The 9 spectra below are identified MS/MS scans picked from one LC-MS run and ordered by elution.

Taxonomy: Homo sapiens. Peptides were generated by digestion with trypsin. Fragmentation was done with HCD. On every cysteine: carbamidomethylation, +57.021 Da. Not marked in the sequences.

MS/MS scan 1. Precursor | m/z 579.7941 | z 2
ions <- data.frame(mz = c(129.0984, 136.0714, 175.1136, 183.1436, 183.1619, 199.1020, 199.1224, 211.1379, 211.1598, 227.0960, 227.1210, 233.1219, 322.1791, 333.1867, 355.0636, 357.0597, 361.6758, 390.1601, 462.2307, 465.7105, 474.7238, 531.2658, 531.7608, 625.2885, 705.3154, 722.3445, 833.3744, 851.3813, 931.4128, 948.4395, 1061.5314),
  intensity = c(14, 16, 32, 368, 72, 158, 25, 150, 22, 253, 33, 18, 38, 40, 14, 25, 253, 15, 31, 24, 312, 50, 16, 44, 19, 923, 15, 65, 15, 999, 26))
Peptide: PLPEPYEASR (almost certain, 99%)
Modified residues: none
Monoisotopic mass: 1157.5717 Da
Mass error: +1.7 ppm
Order not shown by the fragments: A8-R10
Fragment assignments:
333.1867 → y3
361.6758 → y6²⁺
462.2307 → y4
474.7238 → y8²⁺
531.2658 → y9²⁺
625.2885 → y5
705.3154 → y6-NH3
722.3445 → y6
833.3744 → y7-H2O
851.3813 → y7
931.4128 → y8-NH3
948.4395 → y8
1061.5314 → y9

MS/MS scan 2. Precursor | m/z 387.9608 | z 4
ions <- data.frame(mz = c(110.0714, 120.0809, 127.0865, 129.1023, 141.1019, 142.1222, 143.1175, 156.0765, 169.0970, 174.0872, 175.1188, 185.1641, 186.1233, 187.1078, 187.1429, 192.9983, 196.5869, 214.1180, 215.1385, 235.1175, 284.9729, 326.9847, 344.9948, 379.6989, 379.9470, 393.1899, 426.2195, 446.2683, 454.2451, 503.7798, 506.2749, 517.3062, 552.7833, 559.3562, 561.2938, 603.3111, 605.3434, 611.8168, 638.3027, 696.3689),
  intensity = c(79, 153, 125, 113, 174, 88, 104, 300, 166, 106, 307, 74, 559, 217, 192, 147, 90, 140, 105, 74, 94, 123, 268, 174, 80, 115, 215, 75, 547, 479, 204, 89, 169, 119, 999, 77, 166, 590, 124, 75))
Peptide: NVLTN(+0.98)VLRPDNHR (almost certain, 99%)
Modified residues: deamidation on N5
Monoisotopic mass: 1547.8168 Da
Mass error: -1.8 ppm
Order not shown by the fragments: N1-V2, L7-R8, P9-D10, N11-H12
Fragment assignments:
110.0714 → imm H
175.1188 → y1
186.1233 → a2
187.1429 → int LT-CO
214.1180 → b2
215.1385 → int LT
426.2195 → y3
454.2451 → y7²⁺
503.7798 → y8²⁺
552.7833 → y9-NH3²⁺
561.2938 → y9²⁺
611.8168 → y10²⁺
638.3027 → y5

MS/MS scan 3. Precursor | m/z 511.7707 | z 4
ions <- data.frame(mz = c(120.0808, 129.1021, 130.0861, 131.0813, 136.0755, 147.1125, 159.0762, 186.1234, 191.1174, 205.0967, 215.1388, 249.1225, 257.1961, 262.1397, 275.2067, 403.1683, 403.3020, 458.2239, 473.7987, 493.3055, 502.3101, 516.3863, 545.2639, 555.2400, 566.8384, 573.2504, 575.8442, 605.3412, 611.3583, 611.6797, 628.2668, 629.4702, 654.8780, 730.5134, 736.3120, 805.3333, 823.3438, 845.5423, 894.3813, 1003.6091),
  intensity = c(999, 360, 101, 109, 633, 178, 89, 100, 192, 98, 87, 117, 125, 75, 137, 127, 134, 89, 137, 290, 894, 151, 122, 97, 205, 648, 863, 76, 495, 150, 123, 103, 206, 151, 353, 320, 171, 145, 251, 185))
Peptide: KEEADYSAFGTDTLIKKK (almost certain, 99%)
Modified residues: none
Monoisotopic mass: 2043.0524 Da
Mass error: +0.6 ppm
Order not shown by the fragments: K1-A4
Fragment assignments:
120.0808 → imm F
129.1021 → y1-H2O
130.0861 → y1-NH3
131.0813 → int SA-CO
136.0755 → imm Y
147.1125 → y1
159.0762 → int SA
205.0967 → int FG
215.1388 → int TL
257.1961 → y2-H2O
275.2067 → y2
403.1683 → b7-H2O²⁺
403.3020 → y3
458.2239 → b4
473.7987 → y8²⁺
493.3055 → y9-H2O²⁺
502.3101 → y9²⁺
516.3863 → y4
555.2400 → b5-H2O
566.8384 → y10-H2O²⁺
573.2504 → b5
575.8442 → y10²⁺
611.3583 → y11²⁺
629.4702 → y5
654.8780 → y12²⁺
730.5134 → y6
736.3120 → b6
805.3333 → b7-H2O
823.3438 → b7
845.5423 → y7
894.3813 → b8
1003.6091 → y9

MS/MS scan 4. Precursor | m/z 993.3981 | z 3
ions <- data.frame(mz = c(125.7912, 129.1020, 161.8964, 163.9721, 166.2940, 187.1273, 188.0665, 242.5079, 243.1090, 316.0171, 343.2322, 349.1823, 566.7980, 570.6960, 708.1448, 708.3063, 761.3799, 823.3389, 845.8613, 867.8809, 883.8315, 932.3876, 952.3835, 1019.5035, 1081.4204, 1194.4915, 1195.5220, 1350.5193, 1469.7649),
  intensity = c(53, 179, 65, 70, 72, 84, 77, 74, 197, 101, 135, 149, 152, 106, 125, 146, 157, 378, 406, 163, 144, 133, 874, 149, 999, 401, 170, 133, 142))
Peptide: SYDKPAVDDDDEGM(+15.99)ETLEEDTEESSR (highly likely, 90%)
Modified residues: oxidation on M14
Monoisotopic mass: 2977.1778 Da
Mass error: -1.8 ppm
Order not shown by the fragments: S1-V7, D8-E12, G13-T16, T21-E23, S24-R26
Fragment assignments:
349.1823 → y3
708.3063 → y6
761.3799 → b7
823.3389 → y7
883.8315 → b16-H2O²⁺
952.3835 → y8
1081.4204 → y9
1194.4915 → y10
1350.5193 → b12

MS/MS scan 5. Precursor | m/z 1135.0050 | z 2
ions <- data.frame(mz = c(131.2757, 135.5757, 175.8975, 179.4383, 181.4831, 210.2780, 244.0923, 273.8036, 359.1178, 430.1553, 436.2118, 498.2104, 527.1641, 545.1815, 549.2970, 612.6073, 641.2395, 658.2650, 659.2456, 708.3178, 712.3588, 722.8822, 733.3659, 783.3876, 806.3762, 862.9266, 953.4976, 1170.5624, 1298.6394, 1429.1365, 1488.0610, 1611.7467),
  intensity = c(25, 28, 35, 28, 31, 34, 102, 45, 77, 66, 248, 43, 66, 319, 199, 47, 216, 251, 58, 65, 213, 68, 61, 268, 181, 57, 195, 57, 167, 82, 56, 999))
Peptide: NEDADLPSEETDGIAYISSSR (almost certain, 99%)
Modified residues: none
Monoisotopic mass: 2268.0030 Da
Mass error: -3.3 ppm
Order not shown by the fragments: N1-E2, P7-D12, G13-I14, S18-R21
Fragment assignments:
244.0923 → b2
359.1178 → b3
430.1553 → b4
436.2118 → y4
527.1641 → b5-H2O
545.1815 → b5
549.2970 → y5
641.2395 → b6-NH3
658.2650 → b6
659.2456 → int PSEETD
712.3588 → y6
783.3876 → y7
806.3762 → y15²⁺
862.9266 → y16²⁺
953.4976 → y9
1611.7467 → y15

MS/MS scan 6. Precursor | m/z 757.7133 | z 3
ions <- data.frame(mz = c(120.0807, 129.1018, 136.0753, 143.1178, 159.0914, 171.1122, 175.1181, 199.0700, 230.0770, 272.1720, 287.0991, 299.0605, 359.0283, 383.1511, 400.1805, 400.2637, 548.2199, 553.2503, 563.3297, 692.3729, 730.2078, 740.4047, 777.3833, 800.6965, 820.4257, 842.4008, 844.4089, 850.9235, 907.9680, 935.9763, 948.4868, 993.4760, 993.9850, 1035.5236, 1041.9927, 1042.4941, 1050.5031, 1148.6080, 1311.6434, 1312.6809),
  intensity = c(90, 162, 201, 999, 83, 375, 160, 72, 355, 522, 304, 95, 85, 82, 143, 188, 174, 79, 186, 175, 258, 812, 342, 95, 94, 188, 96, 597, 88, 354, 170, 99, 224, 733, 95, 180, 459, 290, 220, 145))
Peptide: AVNDGLFNQYISQQEYKPR via the M+1 peak (highly likely, 90%)
Modified residues: none
Monoisotopic mass: 2269.1127 Da
Order not shown by the fragments: A1-V2, G5-L6, N8-Q9
Fragment assignments:
120.0807 → imm F
136.0753 → imm Y
143.1178 → a2
171.1122 → b2
175.1181 → y1
230.0770 → int ND
272.1720 → y2
287.0991 → int NDG
383.1511 → b4-NH3
400.1805 → b4
400.2637 → y3
563.3297 → y4
692.3729 → y5
777.3833 → y12²⁺
820.4257 → y6
842.4008 → y13-NH3²⁺
850.9235 → y13²⁺
935.9763 → y15²⁺
948.4868 → y7
993.4760 → y16²⁺
993.9850 → y16²⁺ 13C
1035.5236 → y8
1041.9927 → y17-NH3²⁺
1042.4941 → y17-NH3²⁺ 13C
1050.5031 → y17²⁺
1148.6080 → y9
1311.6434 → y10

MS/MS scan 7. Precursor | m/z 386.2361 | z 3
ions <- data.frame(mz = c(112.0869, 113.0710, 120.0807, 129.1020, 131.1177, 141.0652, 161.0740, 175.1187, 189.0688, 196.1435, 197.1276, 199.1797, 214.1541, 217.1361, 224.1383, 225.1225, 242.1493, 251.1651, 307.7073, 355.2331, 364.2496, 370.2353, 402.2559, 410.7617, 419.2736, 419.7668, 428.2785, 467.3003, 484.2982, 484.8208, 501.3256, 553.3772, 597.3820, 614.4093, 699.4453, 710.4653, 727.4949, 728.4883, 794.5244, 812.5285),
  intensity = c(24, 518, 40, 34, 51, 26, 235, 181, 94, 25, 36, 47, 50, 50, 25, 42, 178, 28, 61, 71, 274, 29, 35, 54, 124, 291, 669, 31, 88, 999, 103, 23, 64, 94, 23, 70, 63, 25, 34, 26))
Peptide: GMIQLIVARR (almost certain, 99%)
Modified residues: none
Monoisotopic mass: 1155.6910 Da
Mass error: -3.9 ppm
Order not shown by the fragments: G1-M2, A8-R9
Fragment assignments:
112.0869 → imm R-NH3
161.0740 → a2
175.1187 → y1
189.0688 → b2
214.1541 → int IQ-CO
242.1493 → int IQ
251.1651 → y4²⁺
307.7073 → y5²⁺
355.2331 → int IQL
364.2496 → y6²⁺
402.2559 → y3
419.7668 → y7-NH3²⁺
428.2785 → y7²⁺
484.2982 → y4-NH3
484.8208 → y8²⁺
501.3256 → y4
597.3820 → y5-NH3
614.4093 → y5
710.4653 → y6-NH3
727.4949 → y6

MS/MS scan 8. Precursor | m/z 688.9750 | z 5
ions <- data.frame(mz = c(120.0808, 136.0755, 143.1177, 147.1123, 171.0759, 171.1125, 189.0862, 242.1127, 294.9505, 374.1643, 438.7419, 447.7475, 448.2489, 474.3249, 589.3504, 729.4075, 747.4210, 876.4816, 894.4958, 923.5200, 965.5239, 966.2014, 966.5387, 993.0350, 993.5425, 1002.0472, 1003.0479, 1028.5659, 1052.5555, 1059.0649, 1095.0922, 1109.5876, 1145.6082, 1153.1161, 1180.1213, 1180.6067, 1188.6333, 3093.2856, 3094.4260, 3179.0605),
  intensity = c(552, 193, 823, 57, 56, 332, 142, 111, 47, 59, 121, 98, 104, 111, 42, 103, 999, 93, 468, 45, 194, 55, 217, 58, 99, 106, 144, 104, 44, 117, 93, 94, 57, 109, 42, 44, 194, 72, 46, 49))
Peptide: AVSTANPLLRIFIQKKEEADYSAFGTDTLIK via the M+1 peak (highly likely, 90%)
Modified residues: none
Monoisotopic mass: 3438.8399 Da
Order not shown by the fragments: A1-V2, S3-N6, P7-Y21, G25-T26, T28-I30
Fragment assignments:
120.0808 → imm F
136.0755 → imm Y
143.1177 → a2
147.1123 → y1
171.0759 → int ST-H2O
171.1125 → b2
189.0862 → int ST
374.1643 → int STAN
438.7419 → y8-H2O²⁺
447.7475 → y8²⁺
448.2489 → y8²⁺ 13C
474.3249 → y4
589.3504 → y5
729.4075 → y7-H2O
747.4210 → y7
876.4816 → y8-H2O
894.4958 → y8
965.5239 → y9
966.2014 → y25³⁺
966.5387 → y25³⁺ 13C
1052.5555 → y10

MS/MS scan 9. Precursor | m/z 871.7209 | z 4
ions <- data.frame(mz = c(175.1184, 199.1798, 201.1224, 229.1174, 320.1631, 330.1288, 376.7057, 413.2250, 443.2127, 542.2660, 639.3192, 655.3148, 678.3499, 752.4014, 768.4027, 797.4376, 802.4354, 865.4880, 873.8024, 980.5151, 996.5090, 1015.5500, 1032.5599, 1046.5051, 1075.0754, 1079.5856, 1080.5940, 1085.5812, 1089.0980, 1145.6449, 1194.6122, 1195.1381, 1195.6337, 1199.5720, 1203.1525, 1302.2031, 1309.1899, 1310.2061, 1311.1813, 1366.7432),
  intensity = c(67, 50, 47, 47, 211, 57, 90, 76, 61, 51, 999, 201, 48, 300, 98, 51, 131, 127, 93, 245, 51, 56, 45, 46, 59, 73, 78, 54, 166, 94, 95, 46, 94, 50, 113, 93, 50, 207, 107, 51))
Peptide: KKPHIVISM(+15.99)PQDFRPVSSIIDVDILPETHR (highly likely, 90%)
Modified residues: oxidation on M9
Monoisotopic mass: 3482.8708 Da
Mass error: -4.7 ppm
Order not shown by the fragments: K1-S18, T28-H29
Fragment assignments:
175.1184 → y1
201.1224 → int IS
229.1174 → int ID
320.1631 → y5²⁺
330.1288 → int DVD
376.7057 → y6²⁺
413.2250 → y3
443.2127 → int IDVD
542.2660 → y4
639.3192 → y5
752.4014 → y6
802.4354 → b21³⁺
865.4880 → y7
873.8024 → b23³⁺
980.5151 → y8
1032.5599 → b18²⁺
1079.5856 → y9
1080.5940 → b19-NH3²⁺
1089.0980 → b19²⁺
1145.6449 → b20²⁺
1194.6122 → y10
1203.1525 → b21²⁺
1310.2061 → b23²⁺
1366.7432 → b24²⁺